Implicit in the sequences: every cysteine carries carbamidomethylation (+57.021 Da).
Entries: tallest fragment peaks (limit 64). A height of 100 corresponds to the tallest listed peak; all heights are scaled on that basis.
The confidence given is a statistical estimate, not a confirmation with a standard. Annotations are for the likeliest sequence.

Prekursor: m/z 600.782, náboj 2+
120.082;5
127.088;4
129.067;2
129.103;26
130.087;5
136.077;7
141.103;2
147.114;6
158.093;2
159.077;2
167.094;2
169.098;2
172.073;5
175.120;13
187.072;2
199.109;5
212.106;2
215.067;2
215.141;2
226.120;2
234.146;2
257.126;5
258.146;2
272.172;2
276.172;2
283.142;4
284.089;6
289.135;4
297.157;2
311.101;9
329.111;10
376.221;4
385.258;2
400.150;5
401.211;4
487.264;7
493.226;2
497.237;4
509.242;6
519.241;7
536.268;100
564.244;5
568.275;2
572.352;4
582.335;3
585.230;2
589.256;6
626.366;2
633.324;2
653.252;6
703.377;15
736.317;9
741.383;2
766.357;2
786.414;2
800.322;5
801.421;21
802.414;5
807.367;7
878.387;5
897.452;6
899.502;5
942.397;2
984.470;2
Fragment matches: y1-H2O (129.103) | y1-NH3 (130.087) | y1 (147.114) | a2 (187.072) | b2 (215.067) | y2 (234.146) | b3-H2O (311.101) | b3 (329.111) | y4 (376.221) | b4 (400.150) | y8++ (401.211) | y6 (633.324) | y8 (801.421)
Possible identities:
#1 (+27.99)-EGNAPAQEAASK	fairly confident
Formula: C48H77N15O21
Calculated monoisotopic mass: 1199.5418 Da
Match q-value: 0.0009
Measured neutral mass: 1199.549 Da

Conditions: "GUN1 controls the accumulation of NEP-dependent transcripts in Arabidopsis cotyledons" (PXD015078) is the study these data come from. Species: Arabidopsis thaliana. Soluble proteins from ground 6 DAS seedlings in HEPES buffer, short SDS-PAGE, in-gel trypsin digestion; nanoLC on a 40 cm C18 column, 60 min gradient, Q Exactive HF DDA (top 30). Experimental condition: strain: Col-0; genotype: wild type; material: seedlings (cotyledons); treatment: lincomycin; time: 6 days after sowing; extract: soluble protein fraction. Peptides were generated by digestion with trypsin.